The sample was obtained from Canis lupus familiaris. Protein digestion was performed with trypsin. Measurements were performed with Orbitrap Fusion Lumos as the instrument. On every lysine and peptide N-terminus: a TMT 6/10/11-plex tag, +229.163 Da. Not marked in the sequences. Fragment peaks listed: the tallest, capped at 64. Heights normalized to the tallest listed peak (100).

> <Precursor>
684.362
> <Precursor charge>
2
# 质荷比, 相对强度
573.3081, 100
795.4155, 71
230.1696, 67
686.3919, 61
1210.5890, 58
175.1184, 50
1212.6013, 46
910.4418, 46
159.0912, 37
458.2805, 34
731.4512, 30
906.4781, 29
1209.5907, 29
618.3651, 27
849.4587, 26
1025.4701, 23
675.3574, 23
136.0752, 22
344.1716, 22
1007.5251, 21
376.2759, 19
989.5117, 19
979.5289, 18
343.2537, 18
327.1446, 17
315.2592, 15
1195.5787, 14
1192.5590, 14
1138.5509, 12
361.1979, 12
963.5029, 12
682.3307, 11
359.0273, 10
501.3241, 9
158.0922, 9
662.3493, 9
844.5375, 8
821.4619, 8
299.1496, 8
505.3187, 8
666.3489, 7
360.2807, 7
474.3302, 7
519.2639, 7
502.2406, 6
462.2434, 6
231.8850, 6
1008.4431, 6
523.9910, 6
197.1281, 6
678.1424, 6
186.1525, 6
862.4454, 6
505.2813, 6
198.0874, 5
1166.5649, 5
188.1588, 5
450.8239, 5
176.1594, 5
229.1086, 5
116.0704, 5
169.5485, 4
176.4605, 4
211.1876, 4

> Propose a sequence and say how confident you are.
LDDLYGTWR [99%]

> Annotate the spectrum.
mz,ion
573.3081,b3+
795.4155,y6+
230.1696,intact tag
686.3919,b4+
175.1184,y1+
910.4418,y7+
159.0912,immonium W
458.2805,b2+
906.4781,b6+
849.4587,b5+
1025.4701,y8+
675.3574,precursor-H2O++
136.0752,immonium Y
344.1716,y2-NH3+
1007.5251,b7+
989.5117,b7-H2O+
979.5289,a7+
343.2537,b1+
315.2592,a1+
361.1979,y2+
682.3307,y5+
158.0922,y1-NH3+
821.4619,a5+
519.2639,y4+
502.2406,y4-NH3+
462.2434,y3+
1008.4431,y8-NH3+

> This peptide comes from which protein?
Large ribosomal subunit protein uL4 (RPL4, Q28346), residues 260 to 268 (not unique: other genes encoding it, 5).

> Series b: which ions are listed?
b1, b2, b3, b4, b5, b6 and b7.

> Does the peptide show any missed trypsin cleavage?
Count: 0.

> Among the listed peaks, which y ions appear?
y1, y2, y3, y4, y5, y6, y7 and y8.